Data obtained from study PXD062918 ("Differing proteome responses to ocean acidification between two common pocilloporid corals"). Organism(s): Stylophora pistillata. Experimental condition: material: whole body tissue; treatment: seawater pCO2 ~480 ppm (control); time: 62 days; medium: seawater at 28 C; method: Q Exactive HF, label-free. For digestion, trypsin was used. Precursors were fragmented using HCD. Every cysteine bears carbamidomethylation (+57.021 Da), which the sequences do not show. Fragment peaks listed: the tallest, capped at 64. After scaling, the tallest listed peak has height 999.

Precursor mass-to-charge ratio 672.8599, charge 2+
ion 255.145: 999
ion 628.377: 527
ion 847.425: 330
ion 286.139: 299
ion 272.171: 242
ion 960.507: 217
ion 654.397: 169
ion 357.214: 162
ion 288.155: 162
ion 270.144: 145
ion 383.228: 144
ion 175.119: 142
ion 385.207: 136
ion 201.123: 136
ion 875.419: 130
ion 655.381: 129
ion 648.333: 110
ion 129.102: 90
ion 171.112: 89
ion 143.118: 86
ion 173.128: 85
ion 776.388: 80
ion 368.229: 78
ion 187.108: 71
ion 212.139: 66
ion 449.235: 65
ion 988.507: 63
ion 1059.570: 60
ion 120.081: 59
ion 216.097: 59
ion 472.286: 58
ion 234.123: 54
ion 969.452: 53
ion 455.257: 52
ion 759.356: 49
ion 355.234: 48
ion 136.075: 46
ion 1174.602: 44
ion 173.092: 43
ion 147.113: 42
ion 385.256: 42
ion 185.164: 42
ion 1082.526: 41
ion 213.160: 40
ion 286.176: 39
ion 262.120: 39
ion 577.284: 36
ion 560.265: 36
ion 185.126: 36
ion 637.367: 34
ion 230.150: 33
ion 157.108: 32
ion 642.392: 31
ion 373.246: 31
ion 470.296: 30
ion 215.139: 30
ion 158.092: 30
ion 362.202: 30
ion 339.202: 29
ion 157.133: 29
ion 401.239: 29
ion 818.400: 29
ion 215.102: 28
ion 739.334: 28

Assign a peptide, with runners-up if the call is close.
GLDVIAQAQSGTGK (confidence 99%)

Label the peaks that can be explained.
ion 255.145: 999 n/a
ion 628.377: 527 n/a
ion 847.425: 330 y9
ion 286.139: 299 b3
ion 272.171: 242 n/a
ion 960.507: 217 y10
ion 654.397: 169 n/a
ion 357.214: 162 a4
ion 288.155: 162 y3-NH3
ion 270.144: 145 n/a
ion 383.228: 144 n/a
ion 175.119: 142 n/a
ion 385.207: 136 b4
ion 201.123: 136 n/a
ion 875.419: 130 n/a
ion 655.381: 129 n/a
ion 648.333: 110 y7
ion 129.102: 90 y1-H2O
ion 171.112: 89 b2
ion 143.118: 86 a2
ion 173.128: 85 n/a
ion 776.388: 80 y8
ion 368.229: 78 n/a
ion 187.108: 71 y2-NH3
ion 212.139: 66 n/a
ion 449.235: 65 y5
ion 988.507: 63 n/a
ion 1059.570: 60 y11
ion 120.081: 59 n/a
ion 216.097: 59 int GTG
ion 472.286: 58 n/a
ion 234.123: 54 n/a
ion 969.452: 53 n/a
ion 455.257: 52 n/a
ion 759.356: 49 y8-NH3
ion 355.234: 48 n/a
ion 136.075: 46 n/a
ion 1174.602: 44 y12
ion 173.092: 43 n/a
ion 147.113: 42 y1
ion 385.256: 42 n/a
ion 185.164: 42 n/a
ion 1082.526: 41 n/a
ion 213.160: 40 n/a
ion 286.176: 39 n/a
ion 262.120: 39 n/a
ion 577.284: 36 n/a
ion 560.265: 36 y6-NH3
ion 185.126: 36 n/a
ion 637.367: 34 n/a
ion 230.150: 33 n/a
ion 157.108: 32 n/a
ion 642.392: 31 n/a
ion 373.246: 31 n/a
ion 470.296: 30 n/a
ion 215.139: 30 n/a
ion 158.092: 30 n/a
ion 362.202: 30 y4
ion 339.202: 29 n/a
ion 157.133: 29 n/a
ion 401.239: 29 n/a
ion 818.400: 29 n/a
ion 215.102: 28 n/a
ion 739.334: 28 n/a

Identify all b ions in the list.
b2, b3 and b4.

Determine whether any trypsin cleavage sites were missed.
No, none.

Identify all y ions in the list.
y1, y4, y5, y7, y8, y9, y10, y11 and y12.

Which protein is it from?
RNA helicase (EIF4A2, A0A2B4RE01), residues 79 to 92.